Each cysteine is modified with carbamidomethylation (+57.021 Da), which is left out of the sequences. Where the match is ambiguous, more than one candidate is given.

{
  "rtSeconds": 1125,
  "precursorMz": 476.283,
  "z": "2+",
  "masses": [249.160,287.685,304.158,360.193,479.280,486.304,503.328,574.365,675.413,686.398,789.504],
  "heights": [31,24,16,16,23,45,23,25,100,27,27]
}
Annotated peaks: 503.328: y_4 | 574.365: y_5 +A | 287.685: y_5^2+ | 675.413: y_6 +T | 486.304: y_4-17 | 360.193: b_3-18 | 249.160: a_2
Proposed sequence: YITASLKR
How sure: probable
Monoisotopic mass: 950.5549 Da; Intensity explained: 74%; Protein match: Type I restriction enzyme endonuclease subunit (Fjoh_4396, A5FBL4); Protein's organism: Flavobacterium johnsoniae; Order taken from the database: Y1-I2, S5-R8

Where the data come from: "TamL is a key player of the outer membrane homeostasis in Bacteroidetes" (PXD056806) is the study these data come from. The sample was sourced from Flavobacterium johnsoniae. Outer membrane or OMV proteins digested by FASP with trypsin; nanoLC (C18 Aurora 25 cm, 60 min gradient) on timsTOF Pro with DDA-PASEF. Experimental condition: medium: CYE medium. Peptides were generated by digestion with trypsin. What were the spectra measured on? timsTOF Pro.